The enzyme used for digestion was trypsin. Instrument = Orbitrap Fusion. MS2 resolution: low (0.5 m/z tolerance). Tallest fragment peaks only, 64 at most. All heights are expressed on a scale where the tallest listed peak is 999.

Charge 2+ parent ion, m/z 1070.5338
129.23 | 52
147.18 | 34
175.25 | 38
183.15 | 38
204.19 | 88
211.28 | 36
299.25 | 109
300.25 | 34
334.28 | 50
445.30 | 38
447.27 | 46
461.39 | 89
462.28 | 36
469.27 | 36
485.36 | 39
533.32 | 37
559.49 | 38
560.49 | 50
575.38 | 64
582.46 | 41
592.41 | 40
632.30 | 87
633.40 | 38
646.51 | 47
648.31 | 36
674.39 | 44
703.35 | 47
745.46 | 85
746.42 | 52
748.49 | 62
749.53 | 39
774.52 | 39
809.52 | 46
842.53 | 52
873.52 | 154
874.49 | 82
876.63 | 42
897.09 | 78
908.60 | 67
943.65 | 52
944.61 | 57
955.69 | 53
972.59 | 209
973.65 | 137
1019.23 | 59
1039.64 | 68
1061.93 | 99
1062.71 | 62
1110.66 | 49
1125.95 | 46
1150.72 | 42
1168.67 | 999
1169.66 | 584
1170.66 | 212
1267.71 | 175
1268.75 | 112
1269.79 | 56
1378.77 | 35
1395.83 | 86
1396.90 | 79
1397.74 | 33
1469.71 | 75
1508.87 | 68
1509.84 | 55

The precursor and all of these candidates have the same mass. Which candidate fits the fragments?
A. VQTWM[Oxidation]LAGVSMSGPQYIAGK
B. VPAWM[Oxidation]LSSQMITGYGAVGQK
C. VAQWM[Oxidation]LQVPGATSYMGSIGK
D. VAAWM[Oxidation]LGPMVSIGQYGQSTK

Answer: C
b and y ions matched to peaks: 3 for A, 3 for B, 16 for C and 6 for D.

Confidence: near certain
Annotation: 1168.67 is y12 | 1169.66 is y12 isotope | 972.59 is b8 | 1267.71 is y13 | 873.52 is b7 | 973.65 is b8 isotope | 1268.75 is y13 isotope | 299.25 is b3 | 1061.93 is precursor-H2O^2+ | 461.39 is y5 | 204.19 is y2 | 632.30 is b5 | 1395.83 is y14 | 745.46 is b6 | 874.49 is b7 isotope | 1396.90 is y14 isotope | 1508.87 is y15 | 575.38 is y6-NH3 | 944.61 is a8 | 1509.84 is y15 isotope | 955.69 is b8-NH3 | 129.23 is y1-H2O | 943.65 is y9 | 746.42 is b6 isotope | 842.53 is y8 | 1150.72 is y12-H2O | 592.41 is y6 | 485.36 is b4 | 633.40 is b5 isotope | 462.28 is y5 isotope | 1378.77 is y14-NH3 | 147.18 is y1